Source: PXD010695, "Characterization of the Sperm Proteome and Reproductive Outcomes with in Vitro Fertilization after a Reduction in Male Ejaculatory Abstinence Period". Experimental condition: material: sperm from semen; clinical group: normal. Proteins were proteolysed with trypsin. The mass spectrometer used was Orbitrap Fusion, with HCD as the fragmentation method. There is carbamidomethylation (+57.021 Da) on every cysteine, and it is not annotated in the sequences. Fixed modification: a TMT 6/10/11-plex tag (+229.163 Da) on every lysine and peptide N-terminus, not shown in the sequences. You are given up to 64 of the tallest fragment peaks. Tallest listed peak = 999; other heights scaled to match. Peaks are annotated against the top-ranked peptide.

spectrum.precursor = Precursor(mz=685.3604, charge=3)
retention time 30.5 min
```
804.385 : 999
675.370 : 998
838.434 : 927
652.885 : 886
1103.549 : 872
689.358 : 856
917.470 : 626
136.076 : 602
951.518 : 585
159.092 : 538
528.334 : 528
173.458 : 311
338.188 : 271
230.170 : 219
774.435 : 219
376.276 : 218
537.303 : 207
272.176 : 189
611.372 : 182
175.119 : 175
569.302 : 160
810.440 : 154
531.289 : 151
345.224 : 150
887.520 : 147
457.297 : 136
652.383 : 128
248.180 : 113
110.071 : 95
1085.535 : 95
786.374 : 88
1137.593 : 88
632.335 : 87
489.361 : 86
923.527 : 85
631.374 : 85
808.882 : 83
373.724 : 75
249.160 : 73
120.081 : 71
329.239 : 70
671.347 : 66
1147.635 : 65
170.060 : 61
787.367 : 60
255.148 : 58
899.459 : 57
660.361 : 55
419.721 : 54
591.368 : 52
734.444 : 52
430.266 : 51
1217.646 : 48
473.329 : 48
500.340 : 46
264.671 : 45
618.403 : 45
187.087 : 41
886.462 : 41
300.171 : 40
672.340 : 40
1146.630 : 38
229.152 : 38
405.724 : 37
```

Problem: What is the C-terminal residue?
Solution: Arginine, i.e. R.

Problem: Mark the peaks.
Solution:
  175.119 y1
  345.224 y3
  531.289 y5
  632.335 y6
  689.358 y7
  804.385 y8
  917.470 y9
  1103.549 y10
  329.239 b1
  457.297 b2
  528.334 b3
  675.370 b4
  838.434 b5
  951.518 b6
  1137.593 b7
  671.347 y7-H2O
  786.374 y8-H2O
  899.459 y9-H2O
  1085.535 y10-H2O
  611.372 b4-CH4SO
  774.435 b5-CH4SO
  887.520 b6-CH4SO
  500.340 a3
  810.440 a5
  923.527 a6
  272.176 internal-IW-CO
  300.171 internal-IW
  136.076 imm Y
  159.092 imm W
  230.170 whole tag

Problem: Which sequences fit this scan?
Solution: VQAM(+15.99)YIWIDGTGEGLR (0.99)